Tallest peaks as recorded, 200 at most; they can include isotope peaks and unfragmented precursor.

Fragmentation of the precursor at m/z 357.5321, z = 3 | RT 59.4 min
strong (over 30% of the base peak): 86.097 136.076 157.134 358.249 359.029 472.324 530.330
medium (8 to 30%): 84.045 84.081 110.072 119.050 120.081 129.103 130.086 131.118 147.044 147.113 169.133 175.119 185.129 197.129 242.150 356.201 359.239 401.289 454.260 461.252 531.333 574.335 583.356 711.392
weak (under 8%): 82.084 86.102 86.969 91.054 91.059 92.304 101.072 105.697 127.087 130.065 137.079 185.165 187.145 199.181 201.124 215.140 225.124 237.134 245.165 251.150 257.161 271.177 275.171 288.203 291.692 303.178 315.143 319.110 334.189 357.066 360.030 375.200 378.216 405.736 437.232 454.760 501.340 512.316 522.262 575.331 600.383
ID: YPVHLWQK
P(correct): 0.99
Modifications: none
Elemental formula: C53H75N13O11
Calculated monoisotopic mass: 1069.5709 Da
Mass error: +3.3 ppm
Backbone bonds with an ion: 7 of 7
Source protein: Large ribosomal subunit protein bL28m (Mrpl28, Q9D1B9)
Species: Mus musculus
Precursor neutral mass: 1069.574 Da
Order taken from the database: none
Labelled peaks: 136.076 is imm Y, 86.097 is imm L/I, 129.103 is y1-H2O, 110.072 is imm H, 711.392 is y5, 84.081 is imm K-NH3, 147.113 is y1, 454.260 is y7++, 461.252 is y3, 84.045 is imm Q-NH3, 130.086 is y1-NH3, 574.335 is y4, 334.189 is internal-PVH, 137.079 is imm Y M+1, 303.178 is y7+++, 437.232 is internal-HLW, 275.171 is y2, 101.072 is imm Q, 454.760 is y7++ M+1, 405.736 is y6++, 257.161 is y2-H2O

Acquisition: The sample was prepared from Mus musculus. The digestion used trypsin. Setup: Q Exactive, HCD.